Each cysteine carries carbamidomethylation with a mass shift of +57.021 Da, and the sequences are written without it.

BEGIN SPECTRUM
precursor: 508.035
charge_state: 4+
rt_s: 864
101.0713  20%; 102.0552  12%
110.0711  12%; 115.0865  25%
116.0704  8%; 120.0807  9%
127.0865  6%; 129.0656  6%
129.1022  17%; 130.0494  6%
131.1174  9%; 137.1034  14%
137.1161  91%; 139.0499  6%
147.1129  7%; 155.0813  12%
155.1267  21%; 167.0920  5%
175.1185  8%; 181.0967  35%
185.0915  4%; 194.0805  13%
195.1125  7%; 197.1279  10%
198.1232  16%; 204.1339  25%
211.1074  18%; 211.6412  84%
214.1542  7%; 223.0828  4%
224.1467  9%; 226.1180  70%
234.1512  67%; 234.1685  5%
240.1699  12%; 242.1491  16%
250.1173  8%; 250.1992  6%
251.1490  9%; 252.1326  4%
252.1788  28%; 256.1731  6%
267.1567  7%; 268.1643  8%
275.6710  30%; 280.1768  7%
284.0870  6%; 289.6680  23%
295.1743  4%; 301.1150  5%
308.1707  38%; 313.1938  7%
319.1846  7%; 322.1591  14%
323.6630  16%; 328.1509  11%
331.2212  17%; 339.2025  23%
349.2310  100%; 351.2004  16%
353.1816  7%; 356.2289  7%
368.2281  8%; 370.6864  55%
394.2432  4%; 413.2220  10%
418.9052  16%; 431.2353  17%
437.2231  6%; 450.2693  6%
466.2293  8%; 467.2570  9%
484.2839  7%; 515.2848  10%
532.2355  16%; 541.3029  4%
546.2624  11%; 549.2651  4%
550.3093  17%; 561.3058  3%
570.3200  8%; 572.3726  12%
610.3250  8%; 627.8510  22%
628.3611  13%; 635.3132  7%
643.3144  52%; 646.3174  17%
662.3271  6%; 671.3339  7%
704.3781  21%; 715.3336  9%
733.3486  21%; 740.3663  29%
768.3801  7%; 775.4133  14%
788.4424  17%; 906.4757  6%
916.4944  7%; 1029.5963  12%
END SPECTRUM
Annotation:
155.1267	y1 +K[Label:13C(6)15N(2)]
252.1788	y2 +P
349.2310	y3 +P
175.1185	y3 2+
572.3726	y5 +SK[Label:13C(6)15N(2)]
788.4424	y7 +SE
916.4944	y8 +Q
1029.5963	y9 +L
627.8510	y11 2+ +PQ
418.9052	y11 3+
250.1992	b2 +LK[Label:13C(6)15N(2)]
550.3093	b5 +GQD
704.3781	b7 +PG
775.4133	b8 +A
137.1161	y1-H2O
234.1685	y2-H2O
331.2212	y3-H2O
570.3200	y10-H2O 2+
101.0713	imm Q
102.0552	imm E
Top hit: LK[Label:13C(6)15N(2)]GQDPGAPQLQSESK[Label:13C(6)15N(2)]PPK[Label:13C(6)15N(2)] - 99%
Modifications: a heavy SILAC label on K2, a heavy SILAC label on K16 and a heavy SILAC label on K19
Chemical formula: C69[13C]18H145N19[15N]6O29
Matched intensity: 28%
Cleavages seen: 11 of 18
Species: Homo sapiens

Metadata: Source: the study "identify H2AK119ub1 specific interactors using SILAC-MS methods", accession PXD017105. Sample: Homo sapiens. Experimental condition: strain: HEK293T; material: nuclear extract pull-down; extract: mononucleosome pull-down, in-gel digest; bait: H2AK119ub1 mononucleosome and unmodified H2A mononucleosome mixed. Peptides were produced with trypsin as the protease. Instrument: Q Exactive, HCD.